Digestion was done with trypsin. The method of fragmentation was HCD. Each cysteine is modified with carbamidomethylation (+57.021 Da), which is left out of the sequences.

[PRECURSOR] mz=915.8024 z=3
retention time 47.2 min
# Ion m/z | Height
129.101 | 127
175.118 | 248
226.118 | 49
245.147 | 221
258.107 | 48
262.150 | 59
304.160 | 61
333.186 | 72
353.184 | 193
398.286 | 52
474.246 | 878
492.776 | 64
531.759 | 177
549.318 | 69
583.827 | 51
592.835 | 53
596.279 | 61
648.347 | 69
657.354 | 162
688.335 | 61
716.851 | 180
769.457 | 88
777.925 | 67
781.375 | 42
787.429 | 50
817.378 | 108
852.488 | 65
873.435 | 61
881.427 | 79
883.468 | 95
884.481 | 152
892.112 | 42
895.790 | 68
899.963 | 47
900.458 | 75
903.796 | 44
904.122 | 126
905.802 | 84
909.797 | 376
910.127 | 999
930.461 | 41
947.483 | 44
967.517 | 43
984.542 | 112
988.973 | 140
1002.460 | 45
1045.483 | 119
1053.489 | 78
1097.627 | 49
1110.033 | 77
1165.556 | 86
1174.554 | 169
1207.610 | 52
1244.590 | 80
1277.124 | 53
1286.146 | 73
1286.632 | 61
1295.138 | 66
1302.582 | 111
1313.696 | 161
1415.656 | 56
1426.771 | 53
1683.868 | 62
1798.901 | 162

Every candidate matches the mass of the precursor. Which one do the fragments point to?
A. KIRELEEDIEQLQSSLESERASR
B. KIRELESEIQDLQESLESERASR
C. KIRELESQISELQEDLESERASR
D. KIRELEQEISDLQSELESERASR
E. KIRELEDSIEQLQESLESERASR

Option C, KIRELESQISELQEDLESERASR. Ion matches (b and y): 16 for A, 16 for B, 31 for C, 16 for D and 17 for E.

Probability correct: 99%
Fragment ions:
| m/z | ion |
|---|---|
| 175.118 | y1 |
| 262.150 | y2 |
| 333.186 | y3 |
| 245.147 | y4(2+) |
| 353.184 | y6(2+) |
| 947.483 | y8 |
| 474.246 | y8(2+) |
| 531.759 | y9(2+) |
| 596.279 | y10(2+) |
| 716.851 | y12(2+) |
| 781.375 | y13(2+) |
| 881.427 | y15(2+) |
| 988.973 | y17(2+) |
| 1053.489 | y18(2+) |
| 1110.033 | y19(2+) |
| 1174.554 | y20(2+) |
| 398.286 | b3 |
| 769.457 | b6 |
| 984.542 | b8 |
| 492.776 | b8(2+) |
| 1097.627 | b9 |
| 549.318 | b9(2+) |
| 592.835 | b10(2+) |
| 1313.696 | b11 |
| 657.354 | b11(2+) |
| 1426.771 | b12 |
| 777.925 | b13(2+) |
| 1683.868 | b14 |
| 1798.901 | b15 |
| 899.963 | b15(2+) |
| 1286.146 | b22(2+) |
| 688.335 | y6-NH3 |
| 817.378 | y7-NH3 |
| 930.461 | y8-NH3 |
| 1045.483 | y9-NH3 |
| 1302.582 | y11-NH3 |
| 1415.656 | y12-NH3 |
| 1165.556 | y20-H2O(2+) |
| 967.517 | b8-NH3 |
| 583.827 | b10-H2O(2+) |
| 648.347 | b11-H2O(2+) |
| 1277.124 | b22-H2O(2+) |
| 909.797 | precursor-H2O(3+) |
| 910.127 | precursor-NH3(3+) |
| 258.107 | int(QE) |
| 900.458 | b15(2+) isotope |